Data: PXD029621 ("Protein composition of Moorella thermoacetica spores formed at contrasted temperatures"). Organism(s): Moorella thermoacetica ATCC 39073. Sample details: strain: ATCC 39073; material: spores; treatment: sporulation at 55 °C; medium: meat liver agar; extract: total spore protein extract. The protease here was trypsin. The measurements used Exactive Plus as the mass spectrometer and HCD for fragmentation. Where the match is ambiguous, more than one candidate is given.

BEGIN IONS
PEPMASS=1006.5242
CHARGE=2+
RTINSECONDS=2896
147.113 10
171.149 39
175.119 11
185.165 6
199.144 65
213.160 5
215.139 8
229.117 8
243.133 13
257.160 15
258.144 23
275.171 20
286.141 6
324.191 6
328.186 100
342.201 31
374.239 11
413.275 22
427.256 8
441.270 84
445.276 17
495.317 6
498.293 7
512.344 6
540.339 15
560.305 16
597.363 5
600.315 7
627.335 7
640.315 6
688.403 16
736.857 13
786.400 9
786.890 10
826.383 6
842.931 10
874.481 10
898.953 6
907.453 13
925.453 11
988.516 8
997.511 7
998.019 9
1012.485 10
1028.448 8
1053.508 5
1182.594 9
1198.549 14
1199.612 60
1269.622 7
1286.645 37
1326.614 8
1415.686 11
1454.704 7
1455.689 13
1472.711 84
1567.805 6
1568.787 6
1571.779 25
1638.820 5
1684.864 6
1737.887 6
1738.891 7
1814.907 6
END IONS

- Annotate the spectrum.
  y1 at 147.11, y2 at 275.17, y3 at 374.24, y4 at 445.28, y5 at 560.31, y6 at 688.40, y7 at 874.48, y8 at 988.52, y10 at 1199.61, y10++ at 600.32, y11 at 1286.65, y12 at 1415.69, y13 at 1472.71, y13++ at 736.86, y14 at 1571.78, y14++ at 786.40, y15 at 1684.86, y15++ at 842.93, y16++ at 907.45, b2 at 199.14, b3 at 328.19, b4 at 441.27, b5 at 540.34, b6 at 597.36, b15 at 1638.82, b16 at 1737.89, y2-H2O at 257.16, y2-NH3 at 258.14, y10-NH3 at 1182.59, y11-NH3 at 1269.62, y13-H2O at 1454.70, y13-NH3 at 1455.69, y16-NH3++ at 898.95, a2 at 171.15, a4 at 413.28, a5 at 512.34, prec-H2O++ at 997.51, prec-NH3++ at 998.02, internal LV-CO at 185.17, internal LV at 213.16, internal EL-CO at 215.14, internal VE at 229.12, internal EL at 243.13, internal VGE at 286.14, internal VEL-H2O at 324.19, internal VEL at 342.20, internal PNNWK at 640.32, b16 13C at 1738.89

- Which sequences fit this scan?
  VVELVGESPNNWKDAVQK
Posterior probability: 99%

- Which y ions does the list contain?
  y1, y2, y3, y4, y5, y6, y7, y8, y10, y11, y12, y13, y14, y15 and y16.

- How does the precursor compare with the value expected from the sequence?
  We calculate m/z 1006.5260, so the error is -1.8 ppm.

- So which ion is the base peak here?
  That's b3 at m/z 328.186, in other words the first 3 residues (VVE), charge 1+.

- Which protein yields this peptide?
  Dodecin (Moth_1493, Q2RID7), residues 5 to 22; it is shared, with other genes numbering 1.